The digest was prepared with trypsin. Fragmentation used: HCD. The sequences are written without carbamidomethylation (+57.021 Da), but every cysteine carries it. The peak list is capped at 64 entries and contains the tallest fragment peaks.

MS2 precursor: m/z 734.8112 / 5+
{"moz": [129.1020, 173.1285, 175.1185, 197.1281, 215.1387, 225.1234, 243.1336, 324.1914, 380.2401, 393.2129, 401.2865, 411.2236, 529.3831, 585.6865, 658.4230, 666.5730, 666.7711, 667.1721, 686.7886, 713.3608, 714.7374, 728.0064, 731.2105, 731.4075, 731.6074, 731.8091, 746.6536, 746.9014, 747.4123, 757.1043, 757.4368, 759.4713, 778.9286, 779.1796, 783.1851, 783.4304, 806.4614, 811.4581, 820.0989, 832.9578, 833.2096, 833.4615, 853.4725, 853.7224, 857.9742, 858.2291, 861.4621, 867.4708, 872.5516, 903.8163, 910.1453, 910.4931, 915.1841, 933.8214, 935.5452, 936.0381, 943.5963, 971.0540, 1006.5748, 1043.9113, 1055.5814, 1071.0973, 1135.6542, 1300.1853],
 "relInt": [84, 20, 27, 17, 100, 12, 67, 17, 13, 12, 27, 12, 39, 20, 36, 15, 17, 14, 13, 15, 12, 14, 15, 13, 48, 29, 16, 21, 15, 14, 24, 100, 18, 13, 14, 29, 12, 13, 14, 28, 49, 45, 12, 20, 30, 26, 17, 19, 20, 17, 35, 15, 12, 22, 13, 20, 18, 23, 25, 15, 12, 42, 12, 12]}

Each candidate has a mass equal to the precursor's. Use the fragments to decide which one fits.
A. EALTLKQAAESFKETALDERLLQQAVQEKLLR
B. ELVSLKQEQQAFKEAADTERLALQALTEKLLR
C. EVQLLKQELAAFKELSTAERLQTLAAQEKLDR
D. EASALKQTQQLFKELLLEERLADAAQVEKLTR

Candidate B, ELVSLKQEQQAFKEAADTERLALQALTEKLLR.

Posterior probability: 0.99
Fragment annotation:
759.4713  y6
215.1387  a2
243.1336  b2
731.6074  prec-17^5 iso1
1071.0973  y19^2
529.3831  y4
658.4230  y5
731.8091  prec-17^5 iso2
401.2865  y3
175.1185  y1
1006.5748  y18^2
757.4368  y20^3 iso1
971.0540  y17^2
872.5516  y7
585.6865  y15^3
943.5963  y8
666.7711  y29^5 iso1
324.1914  b3-18
910.4931  b8-17
731.2105  prec-18^5
666.5730  y29^5
757.1043  y20^3
380.2401  y6^2
731.4075  prec-17^5
935.5452  y16^2
225.1234  b2-18
915.1841  y24^3
1055.5814  b9
411.2236  b4-18
1300.1853  b23^2